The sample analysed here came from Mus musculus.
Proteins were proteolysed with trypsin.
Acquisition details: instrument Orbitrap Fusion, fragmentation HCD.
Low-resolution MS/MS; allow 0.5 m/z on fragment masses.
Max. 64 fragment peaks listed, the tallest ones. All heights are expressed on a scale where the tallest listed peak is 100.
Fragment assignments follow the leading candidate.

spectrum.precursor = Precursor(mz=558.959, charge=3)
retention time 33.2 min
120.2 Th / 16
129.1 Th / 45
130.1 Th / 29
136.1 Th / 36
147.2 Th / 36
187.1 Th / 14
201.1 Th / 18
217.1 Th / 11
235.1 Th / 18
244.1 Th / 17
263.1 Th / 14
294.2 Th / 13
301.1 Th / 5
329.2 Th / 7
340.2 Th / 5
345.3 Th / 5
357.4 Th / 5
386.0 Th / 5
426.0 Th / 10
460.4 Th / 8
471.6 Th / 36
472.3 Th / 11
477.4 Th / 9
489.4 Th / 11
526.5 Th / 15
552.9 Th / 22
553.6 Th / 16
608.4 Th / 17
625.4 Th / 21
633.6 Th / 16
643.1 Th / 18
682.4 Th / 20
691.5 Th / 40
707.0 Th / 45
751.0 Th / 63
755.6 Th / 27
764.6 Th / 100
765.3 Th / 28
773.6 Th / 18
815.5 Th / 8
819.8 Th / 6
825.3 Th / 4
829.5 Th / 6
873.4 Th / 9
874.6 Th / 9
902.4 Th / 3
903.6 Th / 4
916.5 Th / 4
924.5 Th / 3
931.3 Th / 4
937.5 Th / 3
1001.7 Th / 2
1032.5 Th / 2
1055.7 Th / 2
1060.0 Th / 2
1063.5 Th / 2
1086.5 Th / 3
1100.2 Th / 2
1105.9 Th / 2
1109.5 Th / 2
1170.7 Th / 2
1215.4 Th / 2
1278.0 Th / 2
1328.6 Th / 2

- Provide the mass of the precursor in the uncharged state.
  The value is 1673.855 Da, the product of (m/z − 1.00728) and 3.

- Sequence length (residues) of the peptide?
  A total of 14 residues.

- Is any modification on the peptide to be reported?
  No, there is none to report.

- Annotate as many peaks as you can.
  y1-H2O (129.1); imm. Y (136.1); y1 (147.2); a2 (235.1); b2 (263.1); y2 (294.2); y7++ or b3 (426.0); y8-H2O++ (460.4); y12+++ (471.6); y4-NH3 (477.4); b9++ (526.5); y11++ (625.4); b12-H2O++ (682.4); b12++ (691.5); y12++ (707.0); y13++ (764.6); b7 (825.3); y8 (937.5)

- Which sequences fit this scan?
  #1 FDYVGRSARELSFK | confident, 99%

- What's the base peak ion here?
  You are looking at y13++ at m/z 764.6, which corresponds to the last 13 residues (DYVGRSARELSFK), charge 2+.

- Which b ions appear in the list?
  b2, b7, b9 and b12.

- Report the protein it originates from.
  SLIT-ROBO Rho GTPase-activating protein 1 (Srgap1, Q91Z69), residues 729 to 742.